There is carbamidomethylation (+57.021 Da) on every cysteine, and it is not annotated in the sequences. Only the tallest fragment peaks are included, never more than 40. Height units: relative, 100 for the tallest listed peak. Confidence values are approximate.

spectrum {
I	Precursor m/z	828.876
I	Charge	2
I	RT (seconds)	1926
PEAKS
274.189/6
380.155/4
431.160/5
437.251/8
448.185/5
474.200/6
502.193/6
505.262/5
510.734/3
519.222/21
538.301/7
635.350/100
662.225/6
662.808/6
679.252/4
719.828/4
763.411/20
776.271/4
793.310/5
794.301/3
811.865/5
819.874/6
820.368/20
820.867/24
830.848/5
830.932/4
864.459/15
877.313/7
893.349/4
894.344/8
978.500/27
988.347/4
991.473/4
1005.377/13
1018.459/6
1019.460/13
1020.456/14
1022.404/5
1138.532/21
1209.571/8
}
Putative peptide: AFDNACNTQPTYVR
Estimated confidence: 99%
PTMs: only the fixed ones
Elemental formula: C70H105N21O24S
Matched intensity: 79%
Bonds covered: 10 of 13
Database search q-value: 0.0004
Stretches of unproven order: A1-F2, D3-N4, V13-R14
Annotated peaks: 274.19: y2, 431.16: b4-NH3, 437.25: y3, 448.19: b4, 502.19: b5-NH3, 519.22: b5, 538.30: y4, 635.35: y5, 662.23: b6-NH3, 679.25: b6, 719.83: y12^2, 763.41: y6, 776.27: b7-NH3, 819.87: precursor-H2O^2, 820.37: precursor-NH3^2, 820.87: precursor-NH3^2+i, 864.46: y7, 877.31: b8-NH3, 894.34: b8, 978.50: y8, 1005.38: b9-NH3, 1022.40: b9, 1138.53: y9, 1209.57: y10

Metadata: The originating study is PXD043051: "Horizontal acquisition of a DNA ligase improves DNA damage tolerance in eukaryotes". The sample was sourced from Adineta vaga. Conditions of this sample: material: whole animal soluble protein extract. Peptides were generated by digestion with trypsin. Measured on timsTOF Pro.